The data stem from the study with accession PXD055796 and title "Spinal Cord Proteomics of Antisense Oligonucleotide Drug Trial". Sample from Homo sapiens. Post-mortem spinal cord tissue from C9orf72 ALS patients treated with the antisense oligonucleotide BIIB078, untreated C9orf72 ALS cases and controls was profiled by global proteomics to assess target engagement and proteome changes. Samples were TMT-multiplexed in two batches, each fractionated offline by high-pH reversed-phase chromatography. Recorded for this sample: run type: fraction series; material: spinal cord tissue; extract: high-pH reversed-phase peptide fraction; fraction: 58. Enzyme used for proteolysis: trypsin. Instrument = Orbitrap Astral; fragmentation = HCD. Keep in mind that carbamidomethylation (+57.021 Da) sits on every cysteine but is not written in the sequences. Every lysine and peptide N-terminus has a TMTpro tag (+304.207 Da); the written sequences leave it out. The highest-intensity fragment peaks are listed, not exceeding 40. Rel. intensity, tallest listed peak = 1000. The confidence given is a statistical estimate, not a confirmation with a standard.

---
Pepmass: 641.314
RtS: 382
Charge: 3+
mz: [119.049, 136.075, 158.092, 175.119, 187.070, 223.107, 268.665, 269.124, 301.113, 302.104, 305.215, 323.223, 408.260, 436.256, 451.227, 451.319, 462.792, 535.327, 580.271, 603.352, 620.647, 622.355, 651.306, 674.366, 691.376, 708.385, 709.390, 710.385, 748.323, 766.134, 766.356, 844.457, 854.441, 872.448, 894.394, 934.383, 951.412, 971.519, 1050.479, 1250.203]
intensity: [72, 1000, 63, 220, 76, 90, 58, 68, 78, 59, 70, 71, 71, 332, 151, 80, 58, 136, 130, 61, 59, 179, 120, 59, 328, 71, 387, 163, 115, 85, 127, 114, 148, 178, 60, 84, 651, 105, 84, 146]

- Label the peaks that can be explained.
  y1 at 175.119 | y3 at 451.227 | y4 at 580.271 | y5 at 651.306 | y7 at 894.394 | y8 at 951.412 | y9 at 1050.479 | b1 at 436.256 | b2 at 535.327 | b3 at 622.355 | b4 at 709.390 | b5 at 872.448 | b6 at 971.519 | y1-NH3 at 158.092 | y6-NH3 at 748.323 | y8-NH3 at 934.383 | b4-H2O at 691.376 | b5-H2O at 854.441 | a1 at 408.260 | a5 at 844.457 | int. GE at 187.070 | int. GEN at 301.113 | Y immonium at 136.075 | cleaved tag at 305.215

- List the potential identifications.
  - MVSSYVGENAEFER, almost certain, 99%

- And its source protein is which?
  Succinyl-CoA:3-ketoacid coenzyme A transferase 1, mitochondrial (OXCT1, P55809), residues 111 to 124.